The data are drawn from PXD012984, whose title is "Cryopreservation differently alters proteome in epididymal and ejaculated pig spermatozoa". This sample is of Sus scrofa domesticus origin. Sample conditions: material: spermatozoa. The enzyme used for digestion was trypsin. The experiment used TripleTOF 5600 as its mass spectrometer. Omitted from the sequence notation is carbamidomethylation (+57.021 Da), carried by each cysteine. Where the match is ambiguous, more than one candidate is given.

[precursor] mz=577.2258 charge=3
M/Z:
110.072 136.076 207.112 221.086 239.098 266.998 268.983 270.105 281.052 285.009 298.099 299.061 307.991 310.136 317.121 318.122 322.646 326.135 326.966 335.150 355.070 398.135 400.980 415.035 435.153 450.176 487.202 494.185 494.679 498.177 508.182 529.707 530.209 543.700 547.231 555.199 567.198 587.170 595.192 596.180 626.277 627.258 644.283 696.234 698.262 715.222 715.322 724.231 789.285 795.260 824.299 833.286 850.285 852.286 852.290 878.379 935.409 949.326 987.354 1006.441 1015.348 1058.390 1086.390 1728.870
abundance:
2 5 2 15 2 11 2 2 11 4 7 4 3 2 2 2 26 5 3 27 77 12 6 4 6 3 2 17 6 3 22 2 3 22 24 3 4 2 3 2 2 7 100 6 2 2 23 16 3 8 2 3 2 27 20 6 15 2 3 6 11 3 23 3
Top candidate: HCHCEAGYAPPDCR, probability 0.99
Share of listed intensity explained: 66% | Backbone bonds with an ion: 11 of 13 | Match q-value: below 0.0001 | Stretches of unproven order: H1-C2, C13-R14
Explained peaks: {"110.072": "imm(H)", "136.076": "imm(Y)", "270.105": "a2", "298.099": "b2", "318.122": "y2-NH3", "322.646": "y5(2+)", "335.150": "y2", "398.135": "b6(2+)", "435.153": "b3", "450.176": "y3", "498.177": "HCEA internal", "508.182": "b8(2+)", "530.209": "y4-NH3", "543.700": "b9(2+)", "547.231": "y4", "587.170": "CHCE internal", "595.192": "b4", "626.277": "y5-H2O", "627.258": "y5-NH3", "644.283": "y5", "696.234": "a5", "698.262": "b12(2+)", "715.322": "y6", "724.231": "b5", "795.260": "b6", "824.299": "a7", "852.286": "b7", "878.379": "y7", "935.409": "y8", "987.354": "a8", "1006.441": "y9", "1015.348": "b8", "1058.390": "a9", "1086.390": "b9"}